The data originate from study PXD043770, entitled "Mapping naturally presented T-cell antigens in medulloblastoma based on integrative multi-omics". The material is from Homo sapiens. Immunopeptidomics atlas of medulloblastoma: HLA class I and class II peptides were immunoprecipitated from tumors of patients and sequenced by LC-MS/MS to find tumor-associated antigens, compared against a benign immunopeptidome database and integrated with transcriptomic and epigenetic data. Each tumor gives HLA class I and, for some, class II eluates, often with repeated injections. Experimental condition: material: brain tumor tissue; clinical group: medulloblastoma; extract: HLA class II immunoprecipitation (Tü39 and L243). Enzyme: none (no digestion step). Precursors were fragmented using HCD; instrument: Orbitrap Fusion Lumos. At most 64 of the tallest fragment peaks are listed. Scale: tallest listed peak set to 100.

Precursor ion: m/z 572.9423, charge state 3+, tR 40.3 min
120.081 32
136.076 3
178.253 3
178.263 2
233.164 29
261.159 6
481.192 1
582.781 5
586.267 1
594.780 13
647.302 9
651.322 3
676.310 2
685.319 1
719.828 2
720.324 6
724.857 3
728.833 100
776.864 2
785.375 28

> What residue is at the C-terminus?
Serine (S)

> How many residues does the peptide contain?
13 residues.

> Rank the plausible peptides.
FLYEYARRHPDYS
Match probability: 99%

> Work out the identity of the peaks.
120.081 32 immonium F
136.076 3 immonium Y
178.253 3 ?
178.263 2 ?
233.164 29 a2
261.159 6 b2
481.192 1 y4
582.781 5 y9²⁺
586.267 1 ?
594.780 13 ?
647.302 9 y10²⁺
651.322 3 ?
676.310 2 ?
685.319 1 ?
719.828 2 y11-H2O²⁺
720.324 6 y11-NH3²⁺
724.857 3 b11²⁺
728.833 100 y11²⁺
776.864 2 y12-NH3²⁺
785.375 28 y12²⁺